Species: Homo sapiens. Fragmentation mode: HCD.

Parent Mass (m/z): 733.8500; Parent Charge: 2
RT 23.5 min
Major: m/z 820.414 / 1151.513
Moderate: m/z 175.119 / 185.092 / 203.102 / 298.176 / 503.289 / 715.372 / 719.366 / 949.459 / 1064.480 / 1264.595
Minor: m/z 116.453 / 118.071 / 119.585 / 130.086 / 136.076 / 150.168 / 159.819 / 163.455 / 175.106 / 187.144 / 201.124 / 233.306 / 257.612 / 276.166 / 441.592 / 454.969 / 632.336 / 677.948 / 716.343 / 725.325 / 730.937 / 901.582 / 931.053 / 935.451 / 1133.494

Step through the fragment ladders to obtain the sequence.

Neutral mass 1465.685 Da (precursor m/z 733.8500, 2+).

From a start of water plus a proton (19.018), the y ions read from the C-terminal end:
y1 175.119: +156.101 = R
y2 276.166: +101.047 = T
y4 503.289: +227.123 = a mass that would fit A + R, or L/I + N, or Q + V
y5 632.336: +129.047 = E
y6 719.366: +87.030 = S
y7 820.414: +101.048 = T
y8 949.459: +129.045 = E
y9 1064.480: +115.021 = D
y10 1151.513: +87.033 = S
y11 1264.595: +113.082 = L/I
Last y ion to whole peptide (MH+): 202.10 = a gap consistent with T + T

Partial sequence: <202.10>LSDETSE<227.123>TR. Each L may be isoleucine.

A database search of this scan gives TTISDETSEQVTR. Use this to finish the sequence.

TT weighs 202.095, for the gap of 202.10.
QV weighs 227.127, for the gap of 227.123.
Calculated mass 1465.690 Da; observed 1465.685 Da.

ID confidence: 0.99
Identified fragments:
1151.51  y(10)
820.41  y(7)
949.46  y(8)
1064.48  y(9)
203.10  b(2)
1264.60  y(11)
298.18  b(3)-H2O
719.37  y(6)
185.09  b(2)-H2O
175.12  y(1)
503.29  y(4)
632.34  y(5)
1133.49  y(10)-H2O
276.17  y(2)
175.11  a(2)
201.12  int(IS)